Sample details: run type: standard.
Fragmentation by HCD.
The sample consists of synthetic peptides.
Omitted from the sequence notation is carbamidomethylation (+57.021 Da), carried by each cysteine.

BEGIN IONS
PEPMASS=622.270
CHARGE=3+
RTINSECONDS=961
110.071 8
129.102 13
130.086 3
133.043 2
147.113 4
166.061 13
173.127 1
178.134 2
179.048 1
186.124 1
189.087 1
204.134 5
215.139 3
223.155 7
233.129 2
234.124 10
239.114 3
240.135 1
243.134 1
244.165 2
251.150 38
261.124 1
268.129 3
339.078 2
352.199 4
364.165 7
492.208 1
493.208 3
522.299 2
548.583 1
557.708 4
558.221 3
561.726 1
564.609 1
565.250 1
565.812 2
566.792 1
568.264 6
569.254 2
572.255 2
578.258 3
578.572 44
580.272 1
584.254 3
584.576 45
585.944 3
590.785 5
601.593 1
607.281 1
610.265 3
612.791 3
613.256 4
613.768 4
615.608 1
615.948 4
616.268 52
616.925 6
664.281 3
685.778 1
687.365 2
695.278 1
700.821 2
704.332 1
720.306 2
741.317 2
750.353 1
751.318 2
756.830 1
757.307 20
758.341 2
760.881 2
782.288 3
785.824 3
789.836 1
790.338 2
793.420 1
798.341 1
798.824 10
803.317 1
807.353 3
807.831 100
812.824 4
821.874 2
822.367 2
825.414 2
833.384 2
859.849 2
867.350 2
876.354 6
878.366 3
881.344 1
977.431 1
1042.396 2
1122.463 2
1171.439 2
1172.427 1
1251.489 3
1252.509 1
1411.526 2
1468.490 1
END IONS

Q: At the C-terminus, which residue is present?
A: K, lysine.

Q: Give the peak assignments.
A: 147.11 [y_1], 204.13 [y_2], 364.17 [y_3], 493.21 [y_4], 782.29 [y_6], 1171.44 [y_9], 664.28 [y_10^2], 757.31 [y_12^2], 807.83 [y_13^2], 876.35 [y_14^2], 584.58 [y_14^3], 251.15 [b_2], 352.20 [b_3], 751.32 [b_12^2], 859.85 [b_14^2], 129.10 [y_1-18], 130.09 [y_1-17], 186.12 [y_2-18], 798.82 [y_13-18^2], 867.35 [y_14-18^2], 613.77 [b_10-17^2], 223.16 [a_2], 616.27 [prec-18^3], 233.13 [internal-PY-28], 239.11 [internal-HT], 261.12 [internal-PY], 110.07 [H immonium], 133.04 [C(cam) immonium]

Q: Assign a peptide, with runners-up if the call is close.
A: IHTGERPYECEECGK
Assignment confidence: confident, 99%